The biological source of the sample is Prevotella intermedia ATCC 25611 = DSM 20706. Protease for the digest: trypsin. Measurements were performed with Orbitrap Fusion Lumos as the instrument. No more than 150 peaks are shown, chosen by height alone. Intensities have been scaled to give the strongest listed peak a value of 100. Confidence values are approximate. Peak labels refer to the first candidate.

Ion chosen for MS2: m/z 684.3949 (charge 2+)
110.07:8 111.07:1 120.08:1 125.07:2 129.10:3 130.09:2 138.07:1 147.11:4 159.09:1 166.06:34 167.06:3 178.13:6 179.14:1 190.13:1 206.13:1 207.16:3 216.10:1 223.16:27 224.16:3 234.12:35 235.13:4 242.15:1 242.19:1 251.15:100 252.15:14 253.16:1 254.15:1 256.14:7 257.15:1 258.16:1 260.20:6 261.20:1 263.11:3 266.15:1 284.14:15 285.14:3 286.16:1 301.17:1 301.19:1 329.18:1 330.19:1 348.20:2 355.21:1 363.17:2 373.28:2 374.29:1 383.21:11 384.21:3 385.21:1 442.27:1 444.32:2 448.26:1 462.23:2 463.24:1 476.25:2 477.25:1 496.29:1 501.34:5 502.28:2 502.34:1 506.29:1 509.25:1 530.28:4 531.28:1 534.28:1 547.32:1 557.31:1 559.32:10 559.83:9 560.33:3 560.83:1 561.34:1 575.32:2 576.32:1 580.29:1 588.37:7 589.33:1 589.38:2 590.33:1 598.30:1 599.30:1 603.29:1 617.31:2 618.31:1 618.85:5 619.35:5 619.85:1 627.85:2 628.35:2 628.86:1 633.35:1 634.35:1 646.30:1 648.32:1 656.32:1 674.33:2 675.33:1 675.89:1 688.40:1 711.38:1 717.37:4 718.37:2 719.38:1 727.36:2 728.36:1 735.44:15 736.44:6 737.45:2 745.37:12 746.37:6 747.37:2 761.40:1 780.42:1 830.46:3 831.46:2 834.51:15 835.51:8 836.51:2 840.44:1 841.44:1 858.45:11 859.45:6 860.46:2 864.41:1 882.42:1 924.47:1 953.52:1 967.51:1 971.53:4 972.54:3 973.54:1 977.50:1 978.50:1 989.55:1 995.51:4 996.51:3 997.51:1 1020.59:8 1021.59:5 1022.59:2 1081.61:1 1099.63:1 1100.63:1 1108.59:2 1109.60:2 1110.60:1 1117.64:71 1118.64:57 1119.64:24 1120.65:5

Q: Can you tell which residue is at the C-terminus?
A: It is lysine (K).

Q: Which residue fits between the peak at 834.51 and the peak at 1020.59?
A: The spacing of 186.08 matches tryptophan (W), whose residue mass is 186.08.

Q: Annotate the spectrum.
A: {"147.11": "y1 +K", "260.20": "y2 +L", "373.28": "y3 +I", "444.32": "y4 +A", "501.34": "y5 +G", "588.37": "y6 +S", "735.44": "y7 +F", "834.51": "y8 +V", "1020.59": "y9 +W", "1117.64": "y10 +P", "559.32": "y10^2", "627.85": "y11^2 +H", "251.15": "b2 +LH", "348.20": "b3 +P", "534.28": "b4 +W", "633.35": "b5 +V", "780.42": "b6 +F", "924.47": "b8 +SG", "995.51": "b9 +A", "1108.59": "b10 +I", "129.10": "y1-H2O", "130.09": "y1-NH3", "242.19": "y2-H2O", "502.28": "y9-NH3^2", "1099.63": "y10-H2O", "618.85": "y11-H2O^2", "330.19": "b3-H2O", "977.50": "b9-H2O", "223.16": "a2", "506.29": "a4", "967.51": "a9", "216.10": "int. SGA", "242.15": "int. GAI", "256.14": "int. PW-CO", "258.16": "int. WV-CO", "284.14": "int. PW", "286.16": "int. WV", "329.18": "int. SGAI", "363.17": "int. FSGA", "383.21": "int. PWV", "530.28": "int. PWVF", "617.31": "int. PWVFS", "674.33": "int. PWVFSG", "110.07": "imm(H)", "120.08": "imm(F)", "159.09": "imm(W)", "111.07": "imm(H) isotope", "224.16": "a2 isotope", "252.15": "b2 isotope", "253.16": "b2 2nd isotope", "257.15": "int. PW-CO isotope", "261.20": "y2 isotope", "285.14": "int. PW isotope", "374.29": "y3 isotope", "384.21": "int. PWV isotope", "385.21": "int. PWV 2nd isotope", "502.34": "y5 isotope", "531.28": "int. PWVF isotope", "559.83": "y10^2 isotope", "560.33": "y10^2 2nd isotope", "560.83": "y10^2 3rd isotope", "589.38": "y6 isotope", "618.31": "int. PWVFS isotope", "619.35": "y11-H2O^2 isotope", "619.85": "y11-H2O^2 2nd isotope", "628.35": "y11^2 isotope", "628.86": "y11^2 2nd isotope", "634.35": "b5 isotope", "675.33": "int. PWVFSG isotope", "736.44": "y7 isotope", "737.45": "y7 2nd isotope", "835.51": "y8 isotope", "836.51": "y8 2nd isotope", "978.50": "b9-H2O isotope", "996.51": "b9 isotope", "997.51": "b9 2nd isotope", "1021.59": "y9 isotope", "1022.59": "y9 2nd isotope", "1100.63": "y10-H2O isotope", "1109.60": "b10 isotope", "1110.60": "b10 2nd isotope", "1118.64": "y10 isotope", "1119.64": "y10 2nd isotope", "1120.65": "y10 3rd isotope"}

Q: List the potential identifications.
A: LHPWVFSGAILK
Reliability: very high

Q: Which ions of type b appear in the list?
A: b2, b3, b4, b5, b6, b8, b9 and b10.

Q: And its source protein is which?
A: RlmI/RlmK family 23S rRNA methyltransferase (CTM50_03280, A0A2D3NBR7), residues 18 to 29 (other genes whose proteins hold it: 13).